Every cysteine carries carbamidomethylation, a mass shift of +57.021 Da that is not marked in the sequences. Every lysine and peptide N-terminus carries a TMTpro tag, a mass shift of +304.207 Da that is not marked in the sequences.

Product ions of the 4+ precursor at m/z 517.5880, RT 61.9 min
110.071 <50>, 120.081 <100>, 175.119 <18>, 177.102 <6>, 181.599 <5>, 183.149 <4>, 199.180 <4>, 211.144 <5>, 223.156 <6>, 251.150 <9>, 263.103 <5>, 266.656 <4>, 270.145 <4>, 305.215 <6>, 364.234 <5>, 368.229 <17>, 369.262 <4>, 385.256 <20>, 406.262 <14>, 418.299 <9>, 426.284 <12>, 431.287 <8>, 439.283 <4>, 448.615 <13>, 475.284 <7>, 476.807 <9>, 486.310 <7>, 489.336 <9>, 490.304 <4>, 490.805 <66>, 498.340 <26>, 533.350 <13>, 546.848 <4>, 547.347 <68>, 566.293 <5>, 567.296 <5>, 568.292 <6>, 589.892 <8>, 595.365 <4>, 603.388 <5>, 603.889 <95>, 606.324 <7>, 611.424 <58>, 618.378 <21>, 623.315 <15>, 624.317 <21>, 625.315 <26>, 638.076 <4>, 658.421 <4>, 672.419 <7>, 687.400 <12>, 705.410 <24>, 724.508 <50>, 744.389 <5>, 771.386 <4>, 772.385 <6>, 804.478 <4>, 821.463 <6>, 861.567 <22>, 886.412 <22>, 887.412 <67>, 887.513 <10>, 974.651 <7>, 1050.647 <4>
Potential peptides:
  KNEILHLILPLR	very strong
Formula: C84[13C]14H169N21[15N]4O22 | Share of listed intensity explained: 55% | Backbone bonds with an ion: 10 of 11 | Observed mass: 2066.323 Da
Annotation: y1 (175.119); y3 (385.256); y4 (498.340); y5 (611.424); y6 (724.508); y7 (861.567); y7²⁺ (431.287); y8 (974.651); y10³⁺ (406.262); b1²⁺ (369.262); b2²⁺ (426.284); b3²⁺ (490.805); b4²⁺ (547.347); b5²⁺ (603.889); b6²⁺ (672.419); b6³⁺ (448.615); b7³⁺ (486.310); y3-NH3 (368.229); int. LP-CO (183.149); int. LP (211.144); int. LH-CO (223.156); int. LH (251.150); int. ILH (364.234); imm. H (110.071); tag ion (305.215)

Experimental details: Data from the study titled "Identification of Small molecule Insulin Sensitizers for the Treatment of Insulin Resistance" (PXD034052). The sample was prepared from Mus musculus. Sample conditions: multiplex: pooled TMTpro-16plex channels of mixed experimental conditions. The proteins underwent trypsin digestion. MS instrument: Orbitrap Eclipse | fragmentation: HCD.